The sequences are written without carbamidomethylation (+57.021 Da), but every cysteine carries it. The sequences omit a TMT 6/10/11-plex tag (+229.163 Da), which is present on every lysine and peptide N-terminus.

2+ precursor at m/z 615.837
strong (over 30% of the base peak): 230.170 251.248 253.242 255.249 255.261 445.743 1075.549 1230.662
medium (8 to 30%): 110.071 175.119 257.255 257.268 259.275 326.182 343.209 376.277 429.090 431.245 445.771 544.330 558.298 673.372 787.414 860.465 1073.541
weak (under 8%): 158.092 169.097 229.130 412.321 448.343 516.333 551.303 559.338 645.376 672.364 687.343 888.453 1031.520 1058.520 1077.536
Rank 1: GGSLENTPAR
Certainty: almost certain
Matched intensity: 36%
Backbone bonds with an ion: 6 of 9
Peptide ends: one end was not made by the enzyme
Stretches of unproven order: G1-S3, P8-A9
Fragment assignments: 1230.662 p, 230.170 intact tag, 673.372 b5, 787.414 b6, 175.119 y1, 326.182 y3-NH3, 544.330 b4, 343.209 y3, 860.465 a7, 431.245 b3, 558.298 y5, 888.453 b7, 645.376 a5, 229.130 y2-NH3, 687.343 y6, 158.092 y1-NH3, 516.333 a4

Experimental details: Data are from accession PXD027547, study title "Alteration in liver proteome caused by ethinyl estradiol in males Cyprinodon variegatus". The sample originates from Cyprinodon variegatus. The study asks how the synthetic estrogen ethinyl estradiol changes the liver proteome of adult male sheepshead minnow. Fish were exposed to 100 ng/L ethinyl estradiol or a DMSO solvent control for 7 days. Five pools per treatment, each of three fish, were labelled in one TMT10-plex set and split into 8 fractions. The sample: run type: fraction series; material: liver; sex: male; TMT mix: 5 ethinyl estradiol 100 ng/L pools and 5 solvent control (DMSO) pools; time: 7 days exposure. Digestion: trypsin. The data come from LTQ Orbitrap Elite.